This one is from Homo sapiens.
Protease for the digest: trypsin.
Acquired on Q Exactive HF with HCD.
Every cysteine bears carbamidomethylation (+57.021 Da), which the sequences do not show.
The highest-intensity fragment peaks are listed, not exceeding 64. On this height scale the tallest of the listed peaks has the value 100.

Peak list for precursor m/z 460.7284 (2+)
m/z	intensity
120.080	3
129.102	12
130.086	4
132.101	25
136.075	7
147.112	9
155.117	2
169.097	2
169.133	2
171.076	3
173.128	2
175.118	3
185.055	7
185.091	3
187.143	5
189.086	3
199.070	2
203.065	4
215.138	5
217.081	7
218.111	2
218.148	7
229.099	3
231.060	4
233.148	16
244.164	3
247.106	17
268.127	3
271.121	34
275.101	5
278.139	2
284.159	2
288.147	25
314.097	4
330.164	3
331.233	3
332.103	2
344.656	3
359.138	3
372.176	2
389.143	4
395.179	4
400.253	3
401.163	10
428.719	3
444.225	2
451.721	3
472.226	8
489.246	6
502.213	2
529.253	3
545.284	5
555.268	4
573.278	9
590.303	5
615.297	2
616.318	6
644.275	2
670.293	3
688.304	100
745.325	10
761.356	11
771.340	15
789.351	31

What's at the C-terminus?
That is leucine or isoleucine (L/I).

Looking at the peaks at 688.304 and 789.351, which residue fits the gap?
Taking the difference yields 101.047, in agreement with threonine (T), residue mass 101.048.

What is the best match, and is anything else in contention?
MRPSTDTI
Confidence: almost certain
Close rivals: none

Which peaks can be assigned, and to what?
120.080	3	unassigned
129.102	12	unassigned
130.086	4	unassigned
132.101	25	y1
136.075	7	unassigned
147.112	9	unassigned
155.117	2	unassigned
169.097	2	unassigned
169.133	2	unassigned
171.076	3	internal-ST-H2O
173.128	2	unassigned
175.118	3	unassigned
185.055	7	unassigned
185.091	3	internal-PS
187.143	5	unassigned
189.086	3	internal-ST
199.070	2	internal-TD-H2O
203.065	4	unassigned
215.138	5	y2-H2O
217.081	7	internal-TD
218.111	2	unassigned
218.148	7	unassigned
229.099	3	unassigned
231.060	4	unassigned
233.148	16	y2
244.164	3	unassigned
247.106	17	unassigned
268.127	3	unassigned
271.121	34	b2-NH3
275.101	5	unassigned
278.139	2	b5-H2O++
284.159	2	unassigned
288.147	25	b2
314.097	4	unassigned
330.164	3	y3-H2O
331.233	3	unassigned
332.103	2	unassigned
344.656	3	b6++
359.138	3	unassigned
372.176	2	unassigned
389.143	4	unassigned
395.179	4	b7++
400.253	3	unassigned
401.163	10	internal-PSTD
428.719	3	unassigned
444.225	2	unassigned
451.721	3	precursor-H2O++
472.226	8	b4
489.246	6	unassigned
502.213	2	internal-PSTDT
529.253	3	unassigned
545.284	5	a5
555.268	4	b5-H2O
573.278	9	b5
590.303	5	unassigned
615.297	2	y6-H2O
616.318	6	unassigned
644.275	2	unassigned
670.293	3	b6-H2O
688.304	100	b6
745.325	10	unassigned
761.356	11	a7
771.340	15	b7-H2O
789.351	31	b7

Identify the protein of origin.
Complement C4-A (C4A, P0C0L4), residues 167 to 174; the same sequence is also encoded elsewhere (other genes: 1).

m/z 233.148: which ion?
m/z 233.148, ion y2, the last 2 residues (TI), charge 1+.

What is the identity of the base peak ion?
The ion b6 gives the peak at m/z 688.304; it corresponds to the first 6 residues (MRPSTD), charge 1+.